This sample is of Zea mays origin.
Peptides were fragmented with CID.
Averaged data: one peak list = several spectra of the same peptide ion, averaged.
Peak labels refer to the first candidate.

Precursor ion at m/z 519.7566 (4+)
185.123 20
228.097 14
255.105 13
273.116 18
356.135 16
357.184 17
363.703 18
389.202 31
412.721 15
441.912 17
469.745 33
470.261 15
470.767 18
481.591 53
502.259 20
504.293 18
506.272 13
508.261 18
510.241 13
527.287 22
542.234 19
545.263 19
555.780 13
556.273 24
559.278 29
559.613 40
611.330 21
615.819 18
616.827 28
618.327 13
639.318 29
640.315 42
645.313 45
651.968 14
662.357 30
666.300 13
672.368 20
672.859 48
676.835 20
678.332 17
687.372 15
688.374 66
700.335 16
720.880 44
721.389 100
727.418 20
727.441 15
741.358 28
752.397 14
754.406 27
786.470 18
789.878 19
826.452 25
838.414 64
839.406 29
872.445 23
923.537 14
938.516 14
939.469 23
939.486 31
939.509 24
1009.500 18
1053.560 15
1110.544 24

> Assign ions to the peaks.
255.105 -> b3-H2O | 273.116 -> b3 | 356.135 -> internal PEE | 508.261 -> y3 | 555.780 -> y8^2+ | 559.278 -> y13^3+ | 559.613 -> y13^3+ M+1 | 645.313 -> y4 | 676.835 -> y10^2+ | 741.358 -> y11^2+ | 789.878 -> y12^2+ | 838.414 -> y13^2+ | 872.445 -> y6 | 1009.500 -> y7 | 1110.544 -> y8

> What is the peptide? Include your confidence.
* NASQPPEEITHNIHFWR - very strong, 99%